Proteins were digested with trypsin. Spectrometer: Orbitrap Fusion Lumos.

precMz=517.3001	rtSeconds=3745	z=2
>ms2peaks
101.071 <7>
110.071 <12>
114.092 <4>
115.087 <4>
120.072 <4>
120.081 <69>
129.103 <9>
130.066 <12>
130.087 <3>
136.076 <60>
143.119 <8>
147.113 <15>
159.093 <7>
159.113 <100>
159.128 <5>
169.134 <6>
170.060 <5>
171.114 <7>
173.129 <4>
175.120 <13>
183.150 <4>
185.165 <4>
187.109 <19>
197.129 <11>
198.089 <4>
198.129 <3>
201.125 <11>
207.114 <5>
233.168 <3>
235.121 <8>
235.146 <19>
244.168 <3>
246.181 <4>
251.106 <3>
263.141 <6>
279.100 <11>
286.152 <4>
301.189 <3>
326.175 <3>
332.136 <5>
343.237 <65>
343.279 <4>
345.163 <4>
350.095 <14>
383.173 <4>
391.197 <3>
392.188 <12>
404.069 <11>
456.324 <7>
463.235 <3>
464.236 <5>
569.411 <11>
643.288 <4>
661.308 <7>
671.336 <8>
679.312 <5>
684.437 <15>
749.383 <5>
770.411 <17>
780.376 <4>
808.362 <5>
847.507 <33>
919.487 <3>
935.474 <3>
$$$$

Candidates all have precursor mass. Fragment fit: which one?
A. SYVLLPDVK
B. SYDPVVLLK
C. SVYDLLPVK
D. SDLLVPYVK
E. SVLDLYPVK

Option C, SVYDLLPVK. b and y ions matched: 4 for A, 3 for B, 8 for C, 2 for D and 5 for E.

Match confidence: 0.99
Marked peaks:
- y1, 147.11
- y2, 246.18
- y3, 343.24
- y4, 456.32
- y5, 569.41
- y6, 684.44
- y7, 847.51
- b2, 187.11
- y1-18, 129.10
- y1-17, 130.09
- b7-18, 770.41
- a2, 159.11
- int PV-28, 169.13
- int PV, 197.13
- int VY-28, 235.15
- int YD-28, 251.11
- int VY, 263.14
- int YD, 279.10
- int YDL, 392.19
- immonium Y, 136.08